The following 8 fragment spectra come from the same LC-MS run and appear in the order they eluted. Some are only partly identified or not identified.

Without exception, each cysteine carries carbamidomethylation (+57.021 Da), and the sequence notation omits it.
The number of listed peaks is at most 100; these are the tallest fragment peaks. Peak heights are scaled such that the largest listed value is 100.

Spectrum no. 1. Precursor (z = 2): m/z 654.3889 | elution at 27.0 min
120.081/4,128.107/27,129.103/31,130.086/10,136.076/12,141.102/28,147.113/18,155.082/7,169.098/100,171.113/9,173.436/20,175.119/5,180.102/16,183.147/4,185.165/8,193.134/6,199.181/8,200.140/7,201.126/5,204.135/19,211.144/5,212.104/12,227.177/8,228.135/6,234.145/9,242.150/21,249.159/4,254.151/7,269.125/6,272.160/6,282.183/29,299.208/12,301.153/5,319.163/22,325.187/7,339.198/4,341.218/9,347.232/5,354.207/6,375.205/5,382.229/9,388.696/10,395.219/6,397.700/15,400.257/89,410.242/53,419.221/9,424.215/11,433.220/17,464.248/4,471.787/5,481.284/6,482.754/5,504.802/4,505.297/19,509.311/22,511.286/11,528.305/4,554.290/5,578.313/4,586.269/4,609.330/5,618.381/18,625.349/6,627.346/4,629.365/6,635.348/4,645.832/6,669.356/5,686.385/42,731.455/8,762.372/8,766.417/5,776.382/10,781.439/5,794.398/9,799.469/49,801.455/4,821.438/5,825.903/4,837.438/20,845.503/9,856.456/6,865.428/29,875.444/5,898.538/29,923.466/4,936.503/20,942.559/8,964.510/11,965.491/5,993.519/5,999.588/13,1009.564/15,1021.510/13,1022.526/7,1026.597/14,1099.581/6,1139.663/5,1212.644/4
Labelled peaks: [(147.113, "y1"), (400.257, "y4"), (629.365, "y6"), (686.385, "y7"), (799.469, "y8"), (898.538, "y9"), (1026.597, "y10"), (169.098, "b2"), (282.183, "b3"), (410.242, "b4"), (509.311, "b5"), (129.103, "y1-H2O"), (130.086, "y1-NH3"), (511.286, "y5-NH3"), (669.356, "y7-NH3"), (1009.564, "y10-NH3"), (504.802, "y10-H2O++"), (141.102, "a2"), (155.082, "internal PG"), (171.113, "internal IG"), (200.140, "internal QV-CO"), (228.135, "internal QV"), (242.150, "internal IQ"), (254.151, "internal PGV"), (272.160, "internal IGT"), (341.218, "internal IQV")]
Best candidate: (+26)-AAIQVIGTQPGVK (high)
Taxon: Fusobacterium nucleatum

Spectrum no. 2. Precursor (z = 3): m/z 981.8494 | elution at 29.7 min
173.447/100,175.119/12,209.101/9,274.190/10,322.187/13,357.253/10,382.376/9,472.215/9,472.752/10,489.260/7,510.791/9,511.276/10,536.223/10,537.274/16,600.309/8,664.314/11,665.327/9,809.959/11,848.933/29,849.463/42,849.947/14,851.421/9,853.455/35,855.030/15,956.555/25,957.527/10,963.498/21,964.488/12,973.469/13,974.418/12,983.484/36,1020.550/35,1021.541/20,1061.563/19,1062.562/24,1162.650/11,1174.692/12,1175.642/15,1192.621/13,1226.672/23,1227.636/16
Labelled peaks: [(357.253, "y3"), (1020.550, "y8"), (1192.621, "y10"), (322.187, "b3"), (537.274, "b5"), (963.498, "b9"), (1062.562, "b10"), (1175.642, "b11"), (956.555, "y8-CH4SO")]
Best candidate: IAHTNPN(deam)TLVIVDNTFATPYM(ox)QKPLK (low) or LAHTNPN(deam)TLVIVDNTFATPYM(ox)QKPLK (low)
Leucine and isoleucine cannot be told apart here.

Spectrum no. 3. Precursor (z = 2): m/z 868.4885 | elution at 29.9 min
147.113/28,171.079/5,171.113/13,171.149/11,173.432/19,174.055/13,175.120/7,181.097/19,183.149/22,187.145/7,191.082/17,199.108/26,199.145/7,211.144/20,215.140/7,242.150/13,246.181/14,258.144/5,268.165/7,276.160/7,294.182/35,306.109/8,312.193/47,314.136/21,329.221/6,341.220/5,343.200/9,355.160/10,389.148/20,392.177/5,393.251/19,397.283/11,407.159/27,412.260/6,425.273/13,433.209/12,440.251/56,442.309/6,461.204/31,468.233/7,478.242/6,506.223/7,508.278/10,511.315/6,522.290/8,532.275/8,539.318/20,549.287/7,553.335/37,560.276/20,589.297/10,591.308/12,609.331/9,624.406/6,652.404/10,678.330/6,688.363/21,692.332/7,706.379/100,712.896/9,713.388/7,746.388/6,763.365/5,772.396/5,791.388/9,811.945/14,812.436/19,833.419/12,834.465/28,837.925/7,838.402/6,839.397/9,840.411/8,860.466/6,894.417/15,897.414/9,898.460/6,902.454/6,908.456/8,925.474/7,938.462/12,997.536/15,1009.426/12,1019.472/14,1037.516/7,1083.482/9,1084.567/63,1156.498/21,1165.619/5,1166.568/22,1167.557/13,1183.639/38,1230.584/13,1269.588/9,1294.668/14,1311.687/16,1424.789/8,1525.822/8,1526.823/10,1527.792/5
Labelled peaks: [(147.113, "y1"), (246.181, "y2"), (393.251, "y3"), (508.278, "y4"), (609.331, "y5"), (706.379, "y6"), (834.465, "y7"), (997.536, "y8"), (1084.567, "y9"), (1183.639, "y10"), (1311.687, "y11"), (1424.789, "y12"), (712.896, "y12++"), (1525.822, "y13"), (811.945, "y14++"), (211.144, "b2"), (312.193, "b3"), (425.273, "b4"), (553.335, "b5"), (652.404, "b6"), (591.308, "y5-H2O"), (688.363, "y6-H2O"), (1165.619, "y10-H2O"), (1294.668, "y11-NH3"), (294.182, "b3-H2O"), (183.149, "a2"), (397.283, "a4"), (624.406, "a6"), (171.113, "internal PT-CO"), (181.097, "internal PT-H2O"), (187.145, "internal TL-CO"), (199.108, "internal PT"), (215.140, "internal TL"), (242.150, "internal LQ"), (314.136, "internal PTD"), (341.220, "internal LQV"), (343.200, "internal TLQ"), (440.251, "internal PTLQ"), (461.204, "internal PTDF"), (539.318, "internal PTLQV"), (560.276, "internal PTDFV"), (1526.823, "y13 13C")]
Best candidate: LPTLQVSYKPTDFVK (very high)
Formula: C82H130N18O23
Taxon: Fusobacterium nucleatum

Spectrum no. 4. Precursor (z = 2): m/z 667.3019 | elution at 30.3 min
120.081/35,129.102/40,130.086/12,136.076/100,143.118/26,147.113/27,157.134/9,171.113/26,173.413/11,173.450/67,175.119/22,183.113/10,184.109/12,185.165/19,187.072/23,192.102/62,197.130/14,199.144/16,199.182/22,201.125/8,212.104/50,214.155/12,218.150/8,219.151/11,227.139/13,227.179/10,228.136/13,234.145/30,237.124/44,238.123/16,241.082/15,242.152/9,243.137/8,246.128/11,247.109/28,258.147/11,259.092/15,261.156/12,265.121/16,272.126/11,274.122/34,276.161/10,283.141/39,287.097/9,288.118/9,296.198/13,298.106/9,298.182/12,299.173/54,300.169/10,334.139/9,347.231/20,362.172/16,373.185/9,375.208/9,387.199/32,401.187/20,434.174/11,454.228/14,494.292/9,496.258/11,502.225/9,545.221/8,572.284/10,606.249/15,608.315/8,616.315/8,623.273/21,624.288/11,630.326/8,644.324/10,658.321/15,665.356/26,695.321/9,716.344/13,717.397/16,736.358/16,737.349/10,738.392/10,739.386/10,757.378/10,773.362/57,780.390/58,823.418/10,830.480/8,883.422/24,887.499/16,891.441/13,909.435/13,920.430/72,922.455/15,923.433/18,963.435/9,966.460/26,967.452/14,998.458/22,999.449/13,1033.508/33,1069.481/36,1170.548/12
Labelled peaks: [(147.113, "y1"), (276.161, "y2"), (623.273, "y4"), (736.358, "y5"), (883.422, "y6"), (998.458, "y7"), (1069.481, "y8"), (1170.548, "y9"), (265.121, "b2"), (129.102, "y1-H2O"), (130.086, "y1-NH3"), (258.147, "y2-H2O"), (606.249, "y4-NH3"), (247.109, "b2-H2O"), (237.124, "a2"), (120.081, "Imm-F"), (136.076, "Imm-Y")]
Best candidate: YTADFLW(diox)EEK (high)
Formula: C62H84N12O21
Taxon: Fusobacterium nucleatum

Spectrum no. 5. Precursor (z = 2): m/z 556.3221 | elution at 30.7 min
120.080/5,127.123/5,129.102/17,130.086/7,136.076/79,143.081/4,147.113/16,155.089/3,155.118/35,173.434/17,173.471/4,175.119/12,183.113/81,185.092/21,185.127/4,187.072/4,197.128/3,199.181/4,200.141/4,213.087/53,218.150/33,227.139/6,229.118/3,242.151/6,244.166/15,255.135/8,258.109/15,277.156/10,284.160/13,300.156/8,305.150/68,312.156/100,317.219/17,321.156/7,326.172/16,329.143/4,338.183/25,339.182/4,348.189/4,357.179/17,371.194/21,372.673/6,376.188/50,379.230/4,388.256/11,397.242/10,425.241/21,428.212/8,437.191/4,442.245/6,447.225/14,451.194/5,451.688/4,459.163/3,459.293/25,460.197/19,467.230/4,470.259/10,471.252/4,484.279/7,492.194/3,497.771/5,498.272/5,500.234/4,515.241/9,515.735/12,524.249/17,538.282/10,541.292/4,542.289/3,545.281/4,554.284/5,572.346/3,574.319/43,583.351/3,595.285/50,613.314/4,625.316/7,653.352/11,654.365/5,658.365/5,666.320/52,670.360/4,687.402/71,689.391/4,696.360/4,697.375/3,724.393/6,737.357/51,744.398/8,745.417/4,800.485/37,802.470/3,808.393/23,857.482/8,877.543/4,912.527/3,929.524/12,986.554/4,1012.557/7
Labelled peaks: [(147.113, "y1"), (218.150, "y2"), (317.219, "y3"), (388.256, "y4"), (459.293, "y5"), (574.319, "y6"), (687.402, "y7"), (800.485, "y8"), (929.524, "y9"), (986.554, "y10"), (183.113, "b2"), (312.156, "b3"), (425.241, "b4"), (653.352, "b6"), (724.393, "b7"), (129.102, "y1-H2O"), (130.086, "y1-NH3"), (200.141, "y2-H2O"), (155.118, "a2"), (284.160, "a3"), (397.242, "a4"), (242.151, "internal AAV"), (258.109, "internal DAA"), (300.156, "internal GEI"), (357.179, "internal DAAV"), (371.194, "internal IDAA")]
Best candidate: (+26)-VGEIIDAAVAK (high)
Taxon: Fusobacterium nucleatum

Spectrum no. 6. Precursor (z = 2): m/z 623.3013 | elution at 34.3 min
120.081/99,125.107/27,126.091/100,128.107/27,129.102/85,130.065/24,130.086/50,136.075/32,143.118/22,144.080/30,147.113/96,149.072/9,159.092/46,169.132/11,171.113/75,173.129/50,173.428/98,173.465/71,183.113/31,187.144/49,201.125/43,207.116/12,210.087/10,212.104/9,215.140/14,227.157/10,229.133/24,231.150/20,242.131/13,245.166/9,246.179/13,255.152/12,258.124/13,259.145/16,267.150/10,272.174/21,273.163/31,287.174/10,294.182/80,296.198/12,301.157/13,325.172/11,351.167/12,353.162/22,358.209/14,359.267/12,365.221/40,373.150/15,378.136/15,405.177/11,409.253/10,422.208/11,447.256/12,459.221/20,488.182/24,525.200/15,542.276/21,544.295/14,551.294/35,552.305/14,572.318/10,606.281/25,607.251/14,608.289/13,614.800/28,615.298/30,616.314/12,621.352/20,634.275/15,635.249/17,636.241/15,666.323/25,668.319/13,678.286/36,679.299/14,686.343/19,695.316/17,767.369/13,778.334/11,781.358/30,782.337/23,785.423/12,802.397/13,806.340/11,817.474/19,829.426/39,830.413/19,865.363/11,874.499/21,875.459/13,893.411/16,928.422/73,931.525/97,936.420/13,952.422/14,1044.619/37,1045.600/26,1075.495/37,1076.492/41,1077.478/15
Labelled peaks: [(147.113, "y1"), (294.182, "y2"), (365.221, "y3"), (551.294, "y4"), (666.323, "y5"), (781.358, "y6"), (928.422, "y7"), (1075.495, "y8"), (171.113, "b1"), (695.316, "b5"), (952.422, "b7"), (129.102, "y1-H2O"), (130.086, "y1-NH3"), (301.157, "b2-NH3"), (678.286, "b5-NH3"), (143.118, "a1"), (373.150, "internal DWA"), (488.182, "internal DDWA"), (525.200, "internal FFDD"), (120.081, "Imm-F"), (159.092, "Imm-W"), (1076.492, "y8 13C")]
Best candidate: (ac)-KFFDDWAFK (high)
Formula: C63H80N12O15
Taxon: Fusobacterium nucleatum

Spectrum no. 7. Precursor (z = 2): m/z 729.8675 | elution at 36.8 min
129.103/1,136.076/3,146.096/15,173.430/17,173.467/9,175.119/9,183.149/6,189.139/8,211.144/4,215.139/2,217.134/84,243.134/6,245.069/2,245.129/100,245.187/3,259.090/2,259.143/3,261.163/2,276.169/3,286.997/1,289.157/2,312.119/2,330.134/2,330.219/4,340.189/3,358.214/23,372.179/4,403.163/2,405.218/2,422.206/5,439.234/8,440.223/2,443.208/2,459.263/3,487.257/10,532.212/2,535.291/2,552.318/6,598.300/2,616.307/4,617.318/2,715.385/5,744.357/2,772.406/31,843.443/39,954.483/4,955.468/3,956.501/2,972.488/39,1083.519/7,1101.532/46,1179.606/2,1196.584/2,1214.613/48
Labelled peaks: [(175.119, "y1"), (276.169, "y2"), (439.234, "y3"), (552.318, "y4"), (715.385, "y5"), (772.406, "y6"), (843.443, "y7"), (972.488, "y8"), (1101.532, "y9"), (1214.613, "y10"), (245.129, "b2"), (358.214, "b3"), (487.257, "b4"), (616.307, "b5"), (744.357, "b7"), (259.143, "y2-NH3"), (422.206, "y3-NH3"), (535.291, "y4-NH3"), (954.483, "y8-H2O"), (955.468, "y8-NH3"), (1083.519, "y9-H2O"), (598.300, "b5-H2O"), (146.096, "a1"), (217.134, "a2"), (330.219, "a3"), (459.263, "a4"), (215.139, "internal LE-CO"), (243.134, "internal LE"), (330.134, "internal EEA"), (372.179, "internal LEE"), (405.218, "internal AGYI"), (440.223, "internal YIY"), (136.076, "Imm-Y")]
Best candidate: (+26)-FALEEAGYIYTR (high)
Taxon: Fusobacterium nucleatum

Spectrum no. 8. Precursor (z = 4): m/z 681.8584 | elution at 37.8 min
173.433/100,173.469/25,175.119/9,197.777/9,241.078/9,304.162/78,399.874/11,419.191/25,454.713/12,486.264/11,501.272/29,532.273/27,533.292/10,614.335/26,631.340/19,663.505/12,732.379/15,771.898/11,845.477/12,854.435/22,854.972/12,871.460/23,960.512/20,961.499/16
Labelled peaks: [(175.119, "y1"), (304.162, "y2"), (419.191, "y3"), (532.273, "y4"), (631.340, "y5"), (732.379, "y6"), (845.477, "y7"), (960.512, "y8"), (501.272, "b5"), (871.460, "b8"), (771.898, "y13-NH3++"), (854.435, "b8-NH3")]
Best candidate: KSGDLLQEFFETQIKDITVLN(deam)ER (high)
Formula: C121H194N30O41
Taxon: Fusobacterium nucleatum

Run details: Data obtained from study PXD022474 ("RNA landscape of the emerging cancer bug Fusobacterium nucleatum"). organism=Fusobacterium nucleatum subsp. nucleatum ATCC 23726. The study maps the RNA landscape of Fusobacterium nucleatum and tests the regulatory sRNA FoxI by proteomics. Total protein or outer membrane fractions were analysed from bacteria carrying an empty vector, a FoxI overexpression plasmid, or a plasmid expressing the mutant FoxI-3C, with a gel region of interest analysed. Sample details: strain: ATCC 23726. Protease used: trypsin. MS instrument: Orbitrap Fusion | fragmentation: HCD.